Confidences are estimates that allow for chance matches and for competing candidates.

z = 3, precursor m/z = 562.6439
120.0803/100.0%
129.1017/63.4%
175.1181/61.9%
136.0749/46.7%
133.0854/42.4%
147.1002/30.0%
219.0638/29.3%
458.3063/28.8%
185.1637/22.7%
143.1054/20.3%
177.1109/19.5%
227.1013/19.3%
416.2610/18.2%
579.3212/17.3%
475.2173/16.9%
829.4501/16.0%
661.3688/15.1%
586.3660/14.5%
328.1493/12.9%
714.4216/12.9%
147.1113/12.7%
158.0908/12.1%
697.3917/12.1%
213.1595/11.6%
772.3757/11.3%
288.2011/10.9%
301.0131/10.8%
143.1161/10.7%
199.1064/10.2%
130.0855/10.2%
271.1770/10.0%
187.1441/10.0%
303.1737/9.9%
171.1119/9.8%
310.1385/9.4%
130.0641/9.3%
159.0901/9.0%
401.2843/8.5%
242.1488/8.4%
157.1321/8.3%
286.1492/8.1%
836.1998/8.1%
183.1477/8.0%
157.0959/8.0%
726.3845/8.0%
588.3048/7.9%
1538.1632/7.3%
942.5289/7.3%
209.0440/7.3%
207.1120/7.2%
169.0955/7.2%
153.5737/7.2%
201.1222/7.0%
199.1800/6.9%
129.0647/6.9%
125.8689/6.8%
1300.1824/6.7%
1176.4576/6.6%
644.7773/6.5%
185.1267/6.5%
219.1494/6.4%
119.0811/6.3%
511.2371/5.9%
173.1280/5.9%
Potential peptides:
1) GVPETFIIDQQGIIR (prob. 99%)
Modifications: none
Elemental formula: C76H124N20O23
Monoisotopic mass: 1684.9148 Da
Error: -2.9 ppm
Explained intensity: 42%
Bond coverage: 9 of 14
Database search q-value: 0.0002
Source protein: Thiol-disulfide oxidoreductase ResA (resA, A0A0K2G859)
Taxon: Nitrospira moscoviensis
Measured neutral mass: 1684.910 Da
Annotated peaks: imm(F) at 120.08, a2 at 129.10, y1 at 175.12, y4 at 458.31, int(PETF) at 475.22, y7 at 829.45, y5 at 586.37, int(PET) at 328.15, y6 at 714.42, y1-17 at 158.09, y6-17 at 697.39, y2 at 288.20, y2-17 at 271.18, int(PET-18) at 310.14, y3 at 401.28, b2 at 157.10, b7-18 at 726.38, y8 at 942.53

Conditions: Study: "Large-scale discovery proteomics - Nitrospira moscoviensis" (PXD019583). Organism(s): Nitrospira moscoviensis. Protease: trypsin. The mass spectrometer was Q Exactive.